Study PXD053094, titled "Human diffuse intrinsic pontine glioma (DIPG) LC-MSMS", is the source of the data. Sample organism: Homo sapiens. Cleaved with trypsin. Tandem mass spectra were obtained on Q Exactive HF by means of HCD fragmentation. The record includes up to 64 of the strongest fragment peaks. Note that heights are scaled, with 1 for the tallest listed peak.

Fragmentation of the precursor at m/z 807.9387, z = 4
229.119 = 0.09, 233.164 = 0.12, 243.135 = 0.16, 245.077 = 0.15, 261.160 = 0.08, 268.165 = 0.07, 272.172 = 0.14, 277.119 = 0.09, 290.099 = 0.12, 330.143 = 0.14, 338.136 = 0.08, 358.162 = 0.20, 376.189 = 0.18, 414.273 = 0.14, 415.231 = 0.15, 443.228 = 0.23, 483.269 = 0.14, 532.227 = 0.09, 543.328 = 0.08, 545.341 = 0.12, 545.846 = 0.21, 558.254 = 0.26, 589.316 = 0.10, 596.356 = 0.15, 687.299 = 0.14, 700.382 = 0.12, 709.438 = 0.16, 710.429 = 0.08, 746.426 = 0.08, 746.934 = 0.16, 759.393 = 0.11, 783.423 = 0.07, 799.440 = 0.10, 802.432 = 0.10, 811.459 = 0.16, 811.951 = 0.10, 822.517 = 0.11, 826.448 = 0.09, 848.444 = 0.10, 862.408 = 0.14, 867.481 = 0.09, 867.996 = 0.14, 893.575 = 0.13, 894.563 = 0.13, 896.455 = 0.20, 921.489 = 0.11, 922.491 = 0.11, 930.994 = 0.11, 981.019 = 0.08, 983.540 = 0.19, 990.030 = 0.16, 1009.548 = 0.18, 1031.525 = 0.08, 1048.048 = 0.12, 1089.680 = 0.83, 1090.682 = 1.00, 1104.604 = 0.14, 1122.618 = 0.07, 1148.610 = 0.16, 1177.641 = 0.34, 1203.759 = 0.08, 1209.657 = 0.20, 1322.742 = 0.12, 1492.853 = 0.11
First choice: VVATESLVFLAEQFEFLQPHLDAVMPAVK
Confidence in the match: low
Observed mass: 3227.726 Da
Matched peaks:
ion	m/z
y4	414.273
y11²⁺	589.316
b7	700.382
y14²⁺	783.423
y16²⁺	921.489
y11	1177.641